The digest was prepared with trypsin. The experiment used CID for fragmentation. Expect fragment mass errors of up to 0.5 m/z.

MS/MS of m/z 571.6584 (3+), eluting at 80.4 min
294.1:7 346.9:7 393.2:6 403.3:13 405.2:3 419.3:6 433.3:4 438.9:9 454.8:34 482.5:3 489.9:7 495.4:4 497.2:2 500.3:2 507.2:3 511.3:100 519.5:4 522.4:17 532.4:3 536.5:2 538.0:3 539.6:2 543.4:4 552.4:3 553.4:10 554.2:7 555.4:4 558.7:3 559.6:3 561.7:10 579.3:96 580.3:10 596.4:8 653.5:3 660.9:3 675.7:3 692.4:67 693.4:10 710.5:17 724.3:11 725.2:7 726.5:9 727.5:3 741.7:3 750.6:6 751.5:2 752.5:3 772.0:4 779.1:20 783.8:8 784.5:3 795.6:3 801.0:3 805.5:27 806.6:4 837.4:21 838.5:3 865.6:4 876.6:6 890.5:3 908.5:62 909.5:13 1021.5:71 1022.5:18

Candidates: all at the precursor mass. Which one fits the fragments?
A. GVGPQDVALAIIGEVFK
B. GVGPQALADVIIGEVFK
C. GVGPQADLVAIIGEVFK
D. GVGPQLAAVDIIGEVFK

Pick A, GVGPQDVALAIIGEVFK.

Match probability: 0.99
Peaks accounted for: {"294.1": "y2", "393.2": "y3", "403.3": "y7^2+", "438.9": "y8^2+", "454.8": "b10^2+", "495.4": "y9^2+", "511.3": "b11^2+", "522.4": "y4", "579.3": "y5", "692.4": "y6", "693.4": "y6 13C", "710.5": "b15^2+", "724.3": "b8", "725.2": "b8 13C", "750.6": "y14^2+", "779.1": "y15^2+", "805.5": "y7", "806.6": "y7 13C", "837.4": "b9", "838.5": "b9 13C", "876.6": "y8", "890.5": "b10-H2O", "908.5": "b10", "909.5": "b10 13C", "1021.5": "b11", "1022.5": "b11 13C"}